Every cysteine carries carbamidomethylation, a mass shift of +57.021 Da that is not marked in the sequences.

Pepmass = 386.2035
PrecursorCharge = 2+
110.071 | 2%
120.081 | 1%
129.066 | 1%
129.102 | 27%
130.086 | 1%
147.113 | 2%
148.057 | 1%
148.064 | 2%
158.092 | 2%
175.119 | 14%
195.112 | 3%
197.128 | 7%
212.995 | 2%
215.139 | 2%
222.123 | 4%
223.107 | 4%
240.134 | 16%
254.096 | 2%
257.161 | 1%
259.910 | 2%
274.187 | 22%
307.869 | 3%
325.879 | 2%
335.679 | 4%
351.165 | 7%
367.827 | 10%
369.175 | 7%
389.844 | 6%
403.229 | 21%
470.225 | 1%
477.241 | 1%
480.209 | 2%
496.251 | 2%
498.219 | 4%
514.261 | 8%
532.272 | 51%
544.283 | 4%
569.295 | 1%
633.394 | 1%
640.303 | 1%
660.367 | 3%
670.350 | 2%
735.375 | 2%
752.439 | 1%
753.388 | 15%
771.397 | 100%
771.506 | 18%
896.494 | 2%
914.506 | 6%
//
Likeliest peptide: VSAQ(-nh3)EVR
Chance of being right: 0.75
Close rivals: another sequence or form (confidence 0.25)
Fragment ions: 175.12 is y1 +R; 274.19 is y2 +V; 403.23 is y3 +E; 514.26 is y4 +Q(-nh3); 369.18 is b4; 498.22 is b5 +E; 158.09 is y1-NH3; 257.16 is y2-NH3; 496.25 is y4-H2O; 240.13 is b3-H2O; 351.17 is b4-H2O; 480.21 is b5-H2O; 470.23 is a5; 771.40 is precursor

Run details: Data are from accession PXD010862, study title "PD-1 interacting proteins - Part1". Source organism: Mus musculus. Conditions of this sample: material: CD4+ effector T cells; extract: Strep-Tactin affinity purification of PD-1 complexes. Cleaved with trypsin. Recorded on Orbitrap Fusion Lumos. Multiply charged fragments may be listed at their singly charged m/z, since the data were charge-deconvoluted.